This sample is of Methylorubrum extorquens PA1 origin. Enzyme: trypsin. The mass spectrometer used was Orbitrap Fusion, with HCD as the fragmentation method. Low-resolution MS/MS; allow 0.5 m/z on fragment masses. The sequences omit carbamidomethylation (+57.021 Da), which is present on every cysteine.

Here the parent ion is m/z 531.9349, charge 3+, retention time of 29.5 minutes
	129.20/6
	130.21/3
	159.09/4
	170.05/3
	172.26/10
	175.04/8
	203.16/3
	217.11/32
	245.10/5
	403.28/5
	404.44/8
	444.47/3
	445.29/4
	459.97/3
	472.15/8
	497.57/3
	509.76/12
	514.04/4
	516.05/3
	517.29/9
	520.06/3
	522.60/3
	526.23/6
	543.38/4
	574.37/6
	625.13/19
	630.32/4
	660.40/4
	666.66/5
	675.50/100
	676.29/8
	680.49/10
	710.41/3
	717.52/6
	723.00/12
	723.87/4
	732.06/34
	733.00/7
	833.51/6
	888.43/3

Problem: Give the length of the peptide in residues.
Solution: Residues: 13.

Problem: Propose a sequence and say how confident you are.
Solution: MLTTEERTDLQTR (99%)

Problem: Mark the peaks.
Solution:
175.04,y(1)+
217.11,a(2)+
245.10,b(2)+
404.44,y(3)+
445.29,y(7)++
509.76,y(8)++
517.29,y(4)+
574.37,y(9)++
625.13,y(10)++
675.50,y(11)++
710.41,b(12)++
723.00,y(12)-H2O++
732.06,y(12)++

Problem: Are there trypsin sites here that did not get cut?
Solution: Cleavage did not occur after R7; the total is 1.